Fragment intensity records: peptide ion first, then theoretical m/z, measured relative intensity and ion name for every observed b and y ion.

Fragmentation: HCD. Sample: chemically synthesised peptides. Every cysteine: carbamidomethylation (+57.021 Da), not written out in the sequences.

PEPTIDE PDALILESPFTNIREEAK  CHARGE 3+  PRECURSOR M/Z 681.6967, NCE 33
147.11 11 y1
213.09 46 b2
218.15 20 y2
284.12 100 b3
347.19 2 y3
397.21 58 b4
476.24 2 y4
480.76 3 y8++
510.29 19 b5
554.29 4 y9++
602.82 46 y10++
623.38 6 b6
632.34 7 y5
646.34 47 y11++
710.86 22 y12++
745.42 4 y6
752.42 2 b7
767.40 52 y13++
823.94 31 y14++
839.45 1 b8
859.46 8 y7
880.48 8 y15++
916.00 8 y16++
960.51 13 y8
973.52 7 y17++
1107.58 7 y9
1204.63 29 y10
1291.66 16 y11
1420.71 10 y12
1533.79 4 y13

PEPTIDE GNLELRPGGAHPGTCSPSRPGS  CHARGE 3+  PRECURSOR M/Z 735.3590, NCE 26
172.07 1 b2
260.12 4 y3
551.75 100 y11++
600.31 10 y6
600.32 10 b12++
620.28 4 y12++
628.83 4 b13++
679.35 4 b14++
683.38 2 b6
687.34 5 y7
761.35 10 y16++
802.88 4 b16++
847.37 5 y8
895.94 5 y18++
948.42 3 y9
960.46 4 y19++
965.52 8 b10
972.98 3 b19++
1005.44 6 y10
1102.58 57 b11

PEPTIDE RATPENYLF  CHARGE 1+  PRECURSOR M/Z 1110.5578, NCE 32
329.19 28 b3
555.29 100 b5
669.33 36 b6
832.39 39 b7
945.48 57 b8

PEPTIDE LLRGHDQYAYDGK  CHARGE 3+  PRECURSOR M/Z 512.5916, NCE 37
147.11 18 y1
204.13 83 y2
227.18 2 b2
289.18 24 b5++
319.16 33 y3
346.70 57 b6++
383.28 7 b3
410.72 100 b7++
440.30 4 b4
482.22 28 y4
492.26 31 b8++
527.78 16 b9++
553.26 32 y5
577.25 1 y10++
577.36 27 b5
609.31 1 b10++
655.30 1 y11++
666.82 2 b11++
692.38 59 b6
711.84 2 y12++
716.33 18 y6
820.44 16 b7
844.38 2 y7
959.41 2 y8
983.51 2 b8
1054.54 4 b9

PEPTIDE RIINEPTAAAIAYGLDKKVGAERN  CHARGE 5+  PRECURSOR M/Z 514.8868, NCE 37
133.06 65 y1
249.16 6 b4++
270.19 33 b2
289.16 19 y2
323.17 9 y6++
383.28 35 b3
450.58 11 y12+++
451.26 29 y8++
489.24 9 y4
497.32 93 b4
508.78 18 y9++
546.26 91 y5
565.32 7 y10++
593.83 78 y11++
626.36 100 b5
645.33 84 y6
675.36 72 y12++
710.88 91 y13++
767.42 20 y14++
773.43 51 y7
802.94 17 y15++
901.52 23 y8
924.50 8 y18++
1016.55 18 y9
1186.65 17 y11
1349.72 8 y12